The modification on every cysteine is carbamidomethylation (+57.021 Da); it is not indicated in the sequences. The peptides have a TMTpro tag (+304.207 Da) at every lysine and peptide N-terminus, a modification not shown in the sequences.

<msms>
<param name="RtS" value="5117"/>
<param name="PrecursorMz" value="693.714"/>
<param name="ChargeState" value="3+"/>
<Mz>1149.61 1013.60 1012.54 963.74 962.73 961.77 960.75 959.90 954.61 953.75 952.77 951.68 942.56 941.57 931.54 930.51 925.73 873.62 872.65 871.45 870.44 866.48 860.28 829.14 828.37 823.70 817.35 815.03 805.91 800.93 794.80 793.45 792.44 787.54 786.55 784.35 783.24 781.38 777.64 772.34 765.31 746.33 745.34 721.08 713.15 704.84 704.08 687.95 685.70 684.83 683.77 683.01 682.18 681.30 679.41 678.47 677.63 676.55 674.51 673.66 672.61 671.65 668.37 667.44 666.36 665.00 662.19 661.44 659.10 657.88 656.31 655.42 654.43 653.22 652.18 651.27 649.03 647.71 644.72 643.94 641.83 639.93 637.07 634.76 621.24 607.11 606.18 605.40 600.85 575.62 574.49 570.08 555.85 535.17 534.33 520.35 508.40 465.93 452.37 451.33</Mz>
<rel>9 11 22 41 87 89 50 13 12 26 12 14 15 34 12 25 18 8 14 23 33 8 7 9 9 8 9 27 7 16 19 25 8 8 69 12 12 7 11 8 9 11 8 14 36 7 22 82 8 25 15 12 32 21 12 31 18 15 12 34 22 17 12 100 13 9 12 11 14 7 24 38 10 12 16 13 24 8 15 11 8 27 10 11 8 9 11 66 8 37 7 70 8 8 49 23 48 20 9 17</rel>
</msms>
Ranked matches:
#1 FGQGVHHAASQFGK - 0.99
Chemical formula: C82[13C]14H145N23[15N]4O24 | Calculated monoisotopic mass: 2078.1307 Da | Matched intensity: 37% | Backbone bonds with an ion: 9 of 13 | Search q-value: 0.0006 | Protein match: Suprabasin (SBSN, Q6UWP8) | Protein positions: 350-363 | Protein's organism: Homo sapiens | Residues whose order the peaks leave open: F1-V5
Ions assigned:
* 451.33 = y1
* 465.93 = b6^2
* 508.40 = y2
* 534.33 = b7^2
* 570.08 = b8^2
* 575.62 = y8^2
* 605.40 = b9^2
* 643.94 = y9^2
* 649.03 = b10^2
* 655.42 = y3
* 687.95 = p-18^3
* 713.15 = b11^2
* 786.55 = b12^2
* 793.45 = b5
* 870.44 = y5
* 871.45 = y5 13C
* 930.51 = b6
* 931.54 = b6 13C
* 941.57 = y6
* 942.56 = y6 13C
* 1012.54 = y7
* 1013.60 = y7 13C
* 1149.61 = y8

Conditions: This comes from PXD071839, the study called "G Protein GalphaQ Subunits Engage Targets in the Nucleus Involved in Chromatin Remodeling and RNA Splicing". Taxonomy: Homo sapiens. The proteins were cleaved with trypsin. The measurements used Orbitrap Fusion as the mass spectrometer and CID for fragmentation. MS2 resolution: low (0.5 m/z tolerance).